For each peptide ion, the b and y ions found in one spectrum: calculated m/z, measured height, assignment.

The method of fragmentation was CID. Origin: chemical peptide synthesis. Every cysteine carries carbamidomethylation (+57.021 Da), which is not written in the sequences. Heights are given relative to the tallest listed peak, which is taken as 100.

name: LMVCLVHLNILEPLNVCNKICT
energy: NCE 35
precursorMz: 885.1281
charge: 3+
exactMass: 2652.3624
peak_list:
  245.132: 1  # b2
  261.141: 1  # y4(2+)
  280.096: 28  # y2
  318.163: 1  # y5(2+)
  344.200: 2  # b3
  393.180: 4  # y3
  398.178: 2  # y6(2+)
  427.225: 1  # b7(2+)
  504.734: 6  # y8(2+)
  521.275: 6  # y4
  540.788: 8  # b9(2+)
  561.276: 3  # y9(2+)
  597.330: 33  # b10(2+)
  609.802: 47  # y10(2+)
  617.315: 6  # b5
  635.318: 8  # y5
  653.872: 24  # b11(2+)
  674.323: 14  # y11(2+)
  716.383: 9  # b6
  718.394: 100  # b12(2+)
  730.865: 10  # y12(2+)
  787.407: 13  # y13(2+)
  795.349: 38  # y6
  844.429: 13  # y14(2+)
  853.442: 23  # b7
  894.417: 7  # y7
  966.526: 6  # b8
  969.500: 6  # y16(2+)
  1008.460: 19  # y8
  1010.033: 19  # b17(2+)
  1019.035: 4  # y17(2+)
  1067.055: 20  # b18(2+)
  1075.577: 6  # y18(2+)
  1080.569: 14  # b9
  1121.544: 5  # y9
  1193.653: 28  # b10
  1218.597: 50  # y10
  1270.646: 5  # y21(2+)
  1306.737: 22  # b11
  1347.640: 8  # y11
  1435.780: 59  # b12
  1460.724: 3  # y12
  1532.833: 1  # b13
  1645.917: 2  # b14
  1759.960: 1  # b15

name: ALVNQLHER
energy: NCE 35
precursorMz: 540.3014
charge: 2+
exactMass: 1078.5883
peak_list:
  175.119: 7  # y1
  185.128: 14  # b2
  284.197: 7  # b3
  304.162: 23  # y2
  398.707: 26  # y6(2+)
  441.220: 47  # y3
  448.241: 100  # y7(2+)
  504.783: 18  # y8(2+)
  526.298: 7  # b5
  554.305: 33  # y4
  639.382: 7  # b6
  682.363: 23  # y5
  776.441: 20  # b7
  796.406: 65  # y6
  895.474: 30  # y7
  905.484: 12  # b8

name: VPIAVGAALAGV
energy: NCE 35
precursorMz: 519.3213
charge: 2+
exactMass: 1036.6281
peak_list:
  175.108: 20  # y2
  197.128: 1  # b2
  246.145: 23  # y3
  310.213: 4  # b3
  359.229: 10  # y4
  381.250: 8  # b4
  430.266: 29  # y5
  480.318: 94  # b5
  501.303: 47  # y6
  537.340: 6  # b6
  558.325: 100  # y7
  608.377: 33  # b7
  657.393: 11  # y8
  679.414: 15  # b8
  728.430: 9  # y9
  792.498: 67  # b9
  841.514: 1  # y10
  863.535: 81  # b10
  920.556: 36  # b11
  938.567: 1  # y11

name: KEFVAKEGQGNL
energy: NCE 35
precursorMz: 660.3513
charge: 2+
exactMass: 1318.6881
peak_list:
  246.145: 2  # y2
  258.145: 21  # b2
  303.166: 3  # y3
  352.211: 1  # b6(2+)
  373.196: 1  # y7(2+)
  405.213: 16  # b3
  431.225: 3  # y4
  458.248: 2  # y9(2+)
  488.246: 13  # y5
  504.282: 45  # b4
  509.272: 8  # b9(2+)
  531.783: 1  # y10(2+)
  575.319: 43  # b5
  594.804: 39  # b11(2+)
  596.304: 7  # y11(2+)
  617.289: 17  # y6
  703.414: 26  # b6
  745.384: 50  # y7
  816.421: 100  # y8
  832.456: 10  # b7
  889.478: 9  # b8
  915.489: 41  # y9
  1017.536: 9  # b9
  1062.558: 81  # y10
  1074.558: 8  # b10
  1188.601: 1  # b11
  1191.600: 62  # y11

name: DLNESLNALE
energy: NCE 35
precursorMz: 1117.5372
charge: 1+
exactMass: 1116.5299
peak_list:
  332.182: 1  # y3
  343.161: 1  # b3
  446.225: 1  # y4
  472.204: 2  # b4
  559.236: 4  # b5
  559.309: 4  # y5
  646.341: 3  # y6
  672.320: 8  # b6
  775.383: 3  # y7
  786.363: 9  # b7
  857.400: 82  # b8
  889.426: 6  # y8
  970.484: 100  # b9
  1002.510: 2  # y9

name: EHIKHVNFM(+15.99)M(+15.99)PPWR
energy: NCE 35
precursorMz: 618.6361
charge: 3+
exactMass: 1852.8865
peak_list:
  175.119: 4  # y1
  181.103: 2  # y2(2+)
  190.600: 1  # b3(2+)
  267.109: 14  # b2
  278.156: 10  # y4(2+)
  323.177: 3  # b5(2+)
  351.673: 8  # y5(2+)
  361.198: 6  # y2
  380.193: 20  # b3
  425.191: 12  # y6(2+)
  458.251: 12  # y3
  498.725: 30  # y7(2+)
  503.267: 14  # b8(2+)
  508.288: 8  # b4
  555.304: 100  # y4
  576.785: 41  # b9(2+)
  605.281: 30  # y9(2+)
  645.347: 5  # b5
  650.302: 15  # b10(2+)
  673.810: 47  # y10(2+)
  698.829: 7  # b11(2+)
  702.339: 33  # y5
  737.858: 85  # y11(2+)
  744.415: 17  # b6
  747.355: 6  # b12(2+)
  794.400: 83  # y12(2+)
  840.395: 19  # b13(2+)
  849.375: 34  # y6
  858.458: 8  # b7
  862.929: 10  # y13(2+)
  996.443: 21  # y7
  1005.526: 3  # b8
  1110.486: 7  # y8
  1152.562: 1  # b9
  1209.554: 1  # y9
  1299.597: 1  # b10
  1346.613: 1  # y10

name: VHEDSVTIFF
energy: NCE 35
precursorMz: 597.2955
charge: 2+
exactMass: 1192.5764
peak_list:
  237.135: 1  # b2
  313.155: 69  # y2
  334.156: 1  # b6(2+)
  366.177: 1  # b3
  384.680: 1  # b7(2+)
  426.239: 5  # y3
  441.222: 12  # b8(2+)
  481.204: 1  # b4
  514.756: 74  # b9(2+)
  527.286: 10  # y4
  547.761: 2  # y9(2+)
  626.355: 1  # y5
  667.305: 15  # b6
  713.387: 1  # y6
  768.352: 8  # b7
  881.436: 100  # b8
  957.456: 1  # y8
  1028.505: 18  # b9
  1094.515: 1  # y9

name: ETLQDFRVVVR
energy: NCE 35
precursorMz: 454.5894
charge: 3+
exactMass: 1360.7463
peak_list:
  175.119: 1  # y1
  187.132: 1  # y3(2+)
  231.098: 1  # b2
  236.666: 1  # y4(2+)
  274.187: 6  # y2
  314.716: 13  # y5(2+)
  344.182: 1  # b3
  373.256: 7  # y3
  388.250: 36  # y6(2+)
  445.722: 100  # b7(2+)
  445.764: 100  # y7(2+)
  472.240: 8  # b4
  472.324: 8  # y4
  495.256: 1  # b8(2+)
  509.793: 33  # y8(2+)
  566.335: 5  # y9(2+)
  587.267: 2  # b5
  616.859: 1  # y10(2+)
  734.336: 1  # b6

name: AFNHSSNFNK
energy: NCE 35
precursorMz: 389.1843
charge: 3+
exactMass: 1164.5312
peak_list:
  131.081: 1  # y2(2+)
  147.113: 1  # y1
  204.616: 1  # y3(2+)
  219.113: 8  # b2
  235.611: 1  # b4(2+)
  261.156: 2  # y2
  261.637: 2  # y4(2+)
  279.127: 1  # b5(2+)
  305.153: 1  # y5(2+)
  322.643: 5  # b6(2+)
  333.156: 1  # b3
  348.669: 3  # y6(2+)
  379.664: 9  # b7(2+)
  408.224: 7  # y3
  417.199: 3  # y7(2+)
  453.199: 1  # b8(2+)
  470.215: 1  # b4
  474.220: 100  # y8(2+)
  522.267: 8  # y4
  547.754: 47  # y9(2+)
  557.247: 1  # b5
  609.299: 3  # y5
  644.279: 1  # b6
  696.331: 2  # y6
  758.322: 1  # b7
  833.390: 1  # y7
  905.390: 1  # b8

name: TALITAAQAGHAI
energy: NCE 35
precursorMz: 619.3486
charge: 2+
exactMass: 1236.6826
peak_list:
  173.092: 1  # b2
  203.139: 1  # y2
  286.176: 28  # b3
  298.661: 1  # y6(2+)
  334.180: 1  # y7(2+)
  340.198: 18  # y3
  369.698: 2  # y8(2+)
  397.219: 21  # y4
  399.260: 22  # b4
  420.222: 1  # y9(2+)
  468.257: 31  # y5
  476.764: 3  # y10(2+)
  500.308: 12  # b5
  553.801: 36  # b12(2+)
  568.825: 1  # y12(2+)
  571.345: 21  # b6
  596.315: 26  # y6
  642.382: 13  # b7
  667.352: 52  # y7
  738.389: 37  # y8
  770.441: 17  # b8
  839.437: 100  # y9
  841.478: 23  # b9
  898.499: 20  # b10
  952.521: 30  # y10
  1035.558: 6  # b11
  1065.605: 11  # y11
  1106.595: 7  # b12
  1136.642: 1  # y12

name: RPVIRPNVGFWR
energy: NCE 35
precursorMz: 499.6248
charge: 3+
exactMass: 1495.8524
peak_list:
  175.119: 4  # y1
  177.118: 1  # b3(2+)
  181.103: 1  # y2(2+)
  233.660: 1  # b4(2+)
  254.161: 1  # b2
  283.148: 1  # y4(2+)
  311.711: 6  # b5(2+)
  332.682: 1  # y5(2+)
  353.230: 3  # b3
  360.237: 1  # b6(2+)
  361.198: 2  # y2
  417.259: 2  # b7(2+)
  438.230: 4  # y7(2+)
  466.314: 5  # b4
  495.304: 1  # b9(2+)
  508.267: 3  # y3
  516.280: 1  # y8(2+)
  565.288: 12  # y4
  568.838: 16  # b10(2+)
  572.822: 5  # y9(2+)
  622.357: 7  # y10(2+)
  622.415: 7  # b5
  661.878: 28  # b11(2+)
  664.357: 3  # y5
  670.883: 100  # y11(2+)
  719.468: 54  # b6
  778.399: 1  # y6
  833.510: 1  # b7
  875.452: 6  # y7
  932.579: 1  # b8
  989.600: 1  # b9
  1136.669: 1  # b10

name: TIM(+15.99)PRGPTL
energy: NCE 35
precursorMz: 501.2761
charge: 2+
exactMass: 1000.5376
peak_list:
  215.139: 24  # b2
  233.150: 1  # y2
  272.166: 1  # y5(2+)
  320.692: 1  # y6(2+)
  330.202: 1  # y3
  362.174: 20  # b3
  385.205: 7  # b7(2+)
  387.224: 2  # y4
  394.210: 83  # y7(2+)
  435.729: 19  # b8(2+)
  450.752: 4  # y8(2+)
  459.227: 1  # b4
  543.325: 1  # y5
  615.328: 2  # b5
  640.378: 74  # y6
  672.350: 1  # b6
  769.403: 2  # b7
  787.413: 100  # y7
  870.450: 2  # b8
  900.497: 1  # y8

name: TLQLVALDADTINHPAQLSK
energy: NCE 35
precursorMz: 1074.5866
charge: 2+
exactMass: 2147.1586
peak_list:
  343.198: 7  # b3
  347.229: 6  # y3
  456.282: 14  # b4
  475.287: 5  # y4
  546.325: 7  # y5
  554.809: 1  # y10(2+)
  555.350: 17  # b5
  612.323: 1  # y11(2+)
  626.387: 22  # b6
  643.377: 89  # y6
  647.841: 1  # y12(2+)
  705.355: 2  # y13(2+)
  739.471: 19  # b7
  753.402: 1  # b14(2+)
  761.897: 4  # y14(2+)
  780.436: 33  # y7
  801.928: 1  # b15(2+)
  837.446: 2  # b16(2+)
  846.949: 15  # y16(2+)
  854.498: 14  # b8
  894.479: 68  # y8
  901.476: 2  # b17(2+)
  903.491: 17  # y17(2+)
  925.535: 18  # b9
  958.018: 3  # b18(2+)
  967.521: 24  # y18(2+)
  1001.534: 2  # b19(2+)
  1007.563: 21  # y9
  1024.063: 4  # y19(2+)
  1040.562: 11  # b10
  1108.611: 57  # y10
  1141.610: 11  # b11
  1223.638: 45  # y11
  1254.694: 7  # b12
  1294.675: 75  # y12
  1368.737: 4  # b13
  1409.702: 100  # y13
  1505.796: 83  # b14
  1522.786: 59  # y14
  1593.823: 90  # y15
  1602.849: 3  # b15
  1673.886: 10  # b16
  1692.891: 15  # y16
  1801.944: 12  # b17
  1805.976: 6  # y17
  1915.028: 13  # b18
  1934.034: 1  # y18